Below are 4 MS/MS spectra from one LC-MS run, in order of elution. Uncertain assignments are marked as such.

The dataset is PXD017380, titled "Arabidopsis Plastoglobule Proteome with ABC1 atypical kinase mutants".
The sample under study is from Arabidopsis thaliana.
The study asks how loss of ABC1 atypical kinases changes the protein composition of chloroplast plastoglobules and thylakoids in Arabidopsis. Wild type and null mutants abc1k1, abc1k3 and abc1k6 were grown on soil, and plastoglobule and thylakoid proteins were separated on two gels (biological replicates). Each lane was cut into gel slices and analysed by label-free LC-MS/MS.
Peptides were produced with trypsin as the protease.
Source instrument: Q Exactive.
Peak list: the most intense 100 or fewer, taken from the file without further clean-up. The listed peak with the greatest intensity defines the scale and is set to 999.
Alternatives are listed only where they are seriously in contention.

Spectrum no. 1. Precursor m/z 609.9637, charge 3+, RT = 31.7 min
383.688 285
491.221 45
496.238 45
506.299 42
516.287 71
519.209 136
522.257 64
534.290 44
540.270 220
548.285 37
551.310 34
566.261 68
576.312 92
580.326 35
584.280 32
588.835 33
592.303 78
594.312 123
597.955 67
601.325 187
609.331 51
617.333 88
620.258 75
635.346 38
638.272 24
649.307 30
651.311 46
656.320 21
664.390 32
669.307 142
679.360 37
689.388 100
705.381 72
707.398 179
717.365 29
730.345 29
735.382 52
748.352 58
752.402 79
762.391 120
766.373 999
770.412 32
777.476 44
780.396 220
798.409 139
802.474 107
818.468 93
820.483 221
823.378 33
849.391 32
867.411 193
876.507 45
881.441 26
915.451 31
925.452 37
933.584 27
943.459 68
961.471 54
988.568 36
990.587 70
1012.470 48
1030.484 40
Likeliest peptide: EYKLTYYTPEYETK 99%
Modified residues: none
Peak annotations: y4 = 540.270, y5 = 669.307, y6 = 766.373, y6++ = 383.688, y7 = 867.411, y8 = 1030.484, b4 = 534.290, b5 = 635.346, b6 = 798.409, b7 = 961.471, y4-H2O = 522.257, y5-H2O = 651.311, y6-H2O = 748.352, y7-H2O = 849.391, y8-H2O = 1012.470, b4-H2O = 516.287, b5-H2O = 617.333, b6-H2O = 780.396, b7-H2O = 943.459, a4 = 506.299, a6 = 770.412, internal YTPE = 491.221, internal PEYE = 519.209, internal PEYET = 620.258

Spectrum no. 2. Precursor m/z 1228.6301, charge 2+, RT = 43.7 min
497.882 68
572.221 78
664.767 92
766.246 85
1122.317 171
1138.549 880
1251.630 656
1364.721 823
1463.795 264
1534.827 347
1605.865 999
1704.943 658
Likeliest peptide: YYNPDVVAAVILGTGTNAAYVER 90%
Modified residues: none
Taxon: Arabidopsis thaliana
Peak annotations: y11 = 1138.549, y12 = 1251.630, y13 = 1364.721, y14 = 1463.795, y15 = 1534.827, y16 = 1605.865, y17 = 1704.943

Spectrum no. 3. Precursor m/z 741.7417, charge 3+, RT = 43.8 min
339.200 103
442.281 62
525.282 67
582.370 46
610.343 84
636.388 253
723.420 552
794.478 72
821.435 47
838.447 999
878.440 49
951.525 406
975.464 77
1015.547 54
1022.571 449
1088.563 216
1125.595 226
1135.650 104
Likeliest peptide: RVVDAEAPLAIVVPARGSSC[Carbamidomethyl]R 60%; else other 40%
Peak annotations: y10 = 1088.563, b8 = 838.447, b9 = 951.525, b10 = 1022.571, b11 = 1135.650

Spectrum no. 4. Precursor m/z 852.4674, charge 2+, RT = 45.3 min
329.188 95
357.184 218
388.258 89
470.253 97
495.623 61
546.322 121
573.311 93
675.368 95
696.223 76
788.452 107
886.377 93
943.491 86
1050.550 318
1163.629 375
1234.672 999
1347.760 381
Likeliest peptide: AGEVIALDFIESAIQK 99%
Modified residues: none
Peak annotations: y3 = 388.258, y5 = 546.322, y6 = 675.368, y7 = 788.452, y9 = 1050.550, y10 = 1163.629, y11 = 1234.672, y12 = 1347.760, b4 = 357.184, b5 = 470.253, y10-H2O++ = 573.311